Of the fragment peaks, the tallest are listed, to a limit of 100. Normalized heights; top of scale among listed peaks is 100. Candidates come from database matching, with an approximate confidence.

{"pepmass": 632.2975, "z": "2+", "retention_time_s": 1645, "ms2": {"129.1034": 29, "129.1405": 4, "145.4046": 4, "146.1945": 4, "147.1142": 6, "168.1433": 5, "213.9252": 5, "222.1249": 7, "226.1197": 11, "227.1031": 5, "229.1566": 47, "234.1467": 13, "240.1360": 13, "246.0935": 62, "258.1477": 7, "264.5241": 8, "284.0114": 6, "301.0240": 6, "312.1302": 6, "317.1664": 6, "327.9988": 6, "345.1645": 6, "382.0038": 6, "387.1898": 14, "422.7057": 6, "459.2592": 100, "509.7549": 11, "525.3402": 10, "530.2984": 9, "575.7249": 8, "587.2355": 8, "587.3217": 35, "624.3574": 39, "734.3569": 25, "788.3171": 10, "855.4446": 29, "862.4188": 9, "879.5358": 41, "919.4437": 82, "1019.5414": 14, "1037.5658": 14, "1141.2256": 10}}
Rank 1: GGMVGQM[Oxidation]GAPQSK
P(correct): 0.99
Elemental formula: C50H86N16O18S2 | Bonds covered: 9 of 12 | Source protein: Stromal membrane-associated protein 1 (SMAP1, Q8IYB5) | Position in protein: 396-408 | Precursor neutral mass: 1262.580 Da
Peaks accounted for: y4 (459.26); y9 (919.44); b3 (246.09); y6 (587.32); y1-H2O (129.10); y9-CH4SO (855.44); y7 (734.36); y2 (234.15); y10++ (509.75); int(PQ) (226.12); b9-NH3 (788.32); y5 (530.30); y8 (862.42); b4 (345.16); y8-H2O++ (422.71); a4 (317.17); y1 (147.11)

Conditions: Derived from Homo sapiens. Dissociation method: HCD.